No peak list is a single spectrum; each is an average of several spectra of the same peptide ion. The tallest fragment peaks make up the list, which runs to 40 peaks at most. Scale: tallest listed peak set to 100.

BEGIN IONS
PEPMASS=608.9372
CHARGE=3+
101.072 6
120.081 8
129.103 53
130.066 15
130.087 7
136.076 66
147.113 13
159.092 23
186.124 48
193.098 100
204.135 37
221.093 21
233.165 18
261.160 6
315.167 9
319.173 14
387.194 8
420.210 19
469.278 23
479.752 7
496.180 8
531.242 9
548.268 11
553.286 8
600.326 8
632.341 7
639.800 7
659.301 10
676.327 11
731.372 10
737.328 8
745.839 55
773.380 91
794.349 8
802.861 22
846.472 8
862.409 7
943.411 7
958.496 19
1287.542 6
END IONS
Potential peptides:
#1 GYNPDREMWQQSEGK	99%
Modifications: none; Formula: C77H113N23O27S; Calculated mass: 1823.7897 Da
Interpreted peaks: 101.07 -> imm Q | 129.10 -> y1-H2O | 130.09 -> y1-NH3 | 136.08 -> imm Y | 147.11 -> y1 | 159.09 -> imm W | 186.12 -> y2-H2O | 193.10 -> a2 | 204.14 -> y2 | 221.09 -> b2 | 315.17 -> y3-H2O | 420.21 -> y4 | 531.24 -> y5-NH3 | 548.27 -> y5 | 639.80 -> y10++ | 659.30 -> y6-NH3 | 676.33 -> y6 | 737.33 -> y12-NH3++ | 745.84 -> y12++ | 794.35 -> y13-NH3++ | 802.86 -> y13++ | 862.41 -> y7

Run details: The sample under study is from Escherichia coli. The spectra were recorded with HCD fragmentation.